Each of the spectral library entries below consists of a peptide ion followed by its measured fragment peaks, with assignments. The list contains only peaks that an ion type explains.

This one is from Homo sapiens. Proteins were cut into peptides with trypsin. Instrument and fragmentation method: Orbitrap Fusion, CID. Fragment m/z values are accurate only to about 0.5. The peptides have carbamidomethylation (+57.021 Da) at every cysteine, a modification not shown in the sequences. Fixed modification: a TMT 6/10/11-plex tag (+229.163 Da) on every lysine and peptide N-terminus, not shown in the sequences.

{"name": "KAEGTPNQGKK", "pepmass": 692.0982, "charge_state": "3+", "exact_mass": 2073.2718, "ions": [[565.53,668,"y6²⁺"],[587.45,310,"b1"],[640.42,314,"b2-H2O"],[642.89,163,"b8²⁺"],[644.77,520,"y8²⁺"],[658.32,146,"b2"],[671.58,475,"b9²⁺"],[686.44,1000,"prec-H2O³⁺"],[744.38,226,"y10²⁺"],[787.60,291,"b3"],[788.66,101,"b3 isotope"],[790.54,206,"y3"],[791.59,108,"y3 isotope"],[850.26,314,"b10²⁺"],[945.59,264,"b5"],[1129.77,148,"y6"],[1416.73,98,"y9"]]}
Confidence: 0.99

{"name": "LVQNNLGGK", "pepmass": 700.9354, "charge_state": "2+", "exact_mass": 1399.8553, "ions": [[315.26,474,"a1"],[343.24,963,"b1"],[376.27,197,"y1"],[433.31,330,"y2"],[442.35,787,"b2"],[443.27,159,"b2 isotope"],[490.37,848,"y3"],[491.24,153,"y3 isotope"],[570.36,792,"b3"],[571.41,121,"b3 isotope"],[603.34,395,"y4"],[604.37,120,"y4 isotope"],[684.38,464,"b4"],[717.51,267,"y5"],[798.53,422,"b5"],[799.47,163,"b5 isotope"],[831.52,630,"y6"],[832.56,204,"y6 isotope"],[883.60,117,"a6"],[911.56,402,"b6"],[912.55,134,"b6 isotope"],[942.61,336,"y7-NH3"],[943.70,111,"y7-NH3 isotope"],[959.53,655,"y7"],[960.60,349,"y7 isotope"],[968.58,213,"b7"],[1025.57,155,"b8"],[1026.50,115,"b8 isotope"],[1058.65,1000,"y8"],[1059.68,253,"y8 isotope"]]}
Confidence: 0.99

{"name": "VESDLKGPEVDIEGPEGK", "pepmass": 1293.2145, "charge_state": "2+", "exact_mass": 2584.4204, "ions": [[433.34,205,"y2"],[458.30,49,"b2"],[659.43,215,"y4"],[660.37,397,"b4"],[661.27,49,"b4 isotope"],[716.47,713,"y5"],[717.39,75,"y5 isotope"],[773.44,68,"b5"],[827.44,61,"y6-H2O"],[845.48,130,"y6"],[906.99,47,"y13²⁺"],[935.62,91,"b13²⁺"],[958.57,1000,"y7"],[959.54,138,"y7 isotope"],[963.63,678,"y14²⁺"],[1064.61,197,"y16²⁺"],[1073.60,261,"y8"],[1077.07,137,"b16²⁺"],[1102.61,90,"a6"],[1112.65,60,"b6-H2O"],[1120.32,113,"y17-H2O²⁺"],[1129.42,178,"y17²⁺"],[1130.70,526,"b6"],[1131.65,99,"b6 isotope"],[1172.63,139,"y9"],[1187.78,293,"b7"],[1188.74,49,"b7 isotope"],[1266.91,43,"b8-H2O"],[1284.21,60,"prec-H2O²⁺"],[1398.76,292,"y11"],[1399.84,56,"y11 isotope"],[1413.91,176,"b9"],[1414.86,65,"b9 isotope"],[1455.82,565,"y12"],[1456.76,70,"y12 isotope"],[1512.92,180,"b10"],[1513.98,67,"b10 isotope"],[1609.82,43,"b11-H2O"],[1627.96,875,"b11"],[1628.94,234,"b11 isotope"],[1741.08,123,"b12"],[1813.03,51,"y13"],[1869.98,475,"b13"],[1871.06,149,"b13 isotope"],[1926.10,295,"y14"]]}
Confidence: 0.99

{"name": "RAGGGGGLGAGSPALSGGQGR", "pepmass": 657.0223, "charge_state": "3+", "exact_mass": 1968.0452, "ions": [[421.76,307,"y9²⁺"],[428.40,90,"b8²⁺"],[456.93,377,"b9²⁺"],[474.17,207,"y5"],[492.39,360,"b10²⁺"],[520.88,409,"b11²⁺"],[561.27,468,"y6"],[562.18,165,"y6 isotope"],[564.39,794,"b12²⁺"],[648.39,392,"b14²⁺"],[651.13,249,"prec-H2O³⁺"],[674.35,318,"y7"],[675.28,103,"y7 isotope"],[705.15,257,"b15²⁺"],[748.52,183,"b16²⁺"],[842.45,1000,"y9"],[843.51,340,"y9 isotope"],[855.40,102,"b8"],[856.28,59,"b8 isotope"],[897.96,99,"b20²⁺"],[912.47,62,"b9"],[929.49,106,"y10"],[983.57,89,"b10"],[986.49,210,"y11"],[987.55,115,"y11 isotope"],[1040.64,52,"b11"],[1127.67,198,"b12"],[1128.62,84,"b12 isotope"]]}
Confidence: 0.99